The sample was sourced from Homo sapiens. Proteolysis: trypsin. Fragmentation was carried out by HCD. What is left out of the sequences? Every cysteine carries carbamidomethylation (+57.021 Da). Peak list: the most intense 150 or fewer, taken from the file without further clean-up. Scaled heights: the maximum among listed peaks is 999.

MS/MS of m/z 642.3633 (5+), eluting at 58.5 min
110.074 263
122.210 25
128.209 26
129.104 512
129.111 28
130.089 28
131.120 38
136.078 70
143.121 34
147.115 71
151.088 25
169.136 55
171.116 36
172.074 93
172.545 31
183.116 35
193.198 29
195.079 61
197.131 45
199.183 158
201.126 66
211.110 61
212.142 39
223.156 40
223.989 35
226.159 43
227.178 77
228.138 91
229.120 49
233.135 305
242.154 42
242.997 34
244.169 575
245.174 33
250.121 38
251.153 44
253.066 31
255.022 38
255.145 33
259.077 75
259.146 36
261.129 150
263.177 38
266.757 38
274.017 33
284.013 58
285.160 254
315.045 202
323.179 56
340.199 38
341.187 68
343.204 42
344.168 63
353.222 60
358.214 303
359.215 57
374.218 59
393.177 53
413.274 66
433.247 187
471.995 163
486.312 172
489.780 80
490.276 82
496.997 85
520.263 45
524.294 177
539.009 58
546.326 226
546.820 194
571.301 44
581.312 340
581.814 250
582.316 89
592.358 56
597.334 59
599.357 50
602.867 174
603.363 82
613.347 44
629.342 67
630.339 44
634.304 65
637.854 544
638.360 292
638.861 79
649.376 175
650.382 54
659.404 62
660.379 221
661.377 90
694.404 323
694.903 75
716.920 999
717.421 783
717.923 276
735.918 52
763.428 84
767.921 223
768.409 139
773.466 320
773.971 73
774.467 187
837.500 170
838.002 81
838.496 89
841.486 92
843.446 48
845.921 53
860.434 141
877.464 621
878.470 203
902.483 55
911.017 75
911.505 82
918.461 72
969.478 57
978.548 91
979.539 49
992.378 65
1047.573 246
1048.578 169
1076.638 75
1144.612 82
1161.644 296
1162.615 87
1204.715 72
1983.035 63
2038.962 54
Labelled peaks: y1 +K (147.12), y2 +P (244.17), y4 +KN (486.31), y5 +Y (649.38), y6 +N (763.43), y6+++ (255.15), y7 +N (877.46), y9 +GI (1047.57), y9++ (524.29), y10++ +N (581.31), y11++ +L (637.85), y12++ +I (694.40), y13++ +M(+15.99) (767.92), b3 +KTQ (358.21), b5 +LQ (599.36), b7 +LE (841.49), b8 +H (978.55), b8++ (489.78), b9++ +L (546.33), b10 +L (1204.72), b10++ (602.87), b11++ +L (659.40), b12++ +D (716.92), b13++ +L (773.47), b14++ +Q (837.50), b15++ +M(+15.99) (911.02), y1-H2O (129.10), y1-NH3 (130.09), y2-H2O (226.16), y7-NH3 (860.43), y11-NH3++ (629.34), y13-CH4SO++ (735.92), b2-H2O (212.14), b3-H2O (340.20), b3-NH3 (341.19), GI-CO internal (143.12), GI internal (171.12), NG internal (172.07), LL-CO internal (199.18), LD-CO internal (201.13), HL-CO internal (223.16), LL internal (227.18), LN internal (228.14), LD internal (229.12), M(+15.99)I-CO internal (233.14), QL internal (242.15), HL internal (251.15), M(+15.99)I internal (261.13), LNG internal (285.16), TQL internal (343.20), M(+15.99)IL internal (374.22), immonium H (110.07), immonium Y (136.08), y2 M+1 (245.17), b3 M+1 (359.22), y10++ M+1 (581.81), y10++ M+2 (582.32), b10++ M+1 (603.36), y11++ M+1 (638.36), y11++ M+2 (638.86), y5 M+1 (650.38), y12++ M+1 (694.90), b12++ M+1 (717.42), b12++ M+2 (717.92), b13++ M+1 (773.97), b14++ M+1 (838.00), y7 M+1 (878.47), y9 M+1 (1048.58)
Interpretation: KTQLQLEHLLLDLQM(+15.99)ILNGINNYKNPK 99%
Mods: oxidation on M15; Molecular formula: C143H239N39O42S; Theoretical neutral mass: 3206.7486 Da; Error: +9.8 ppm; Intensity explained: 73%; Backbone bonds with an ion: 20 of 26; Taxon: Homo sapiens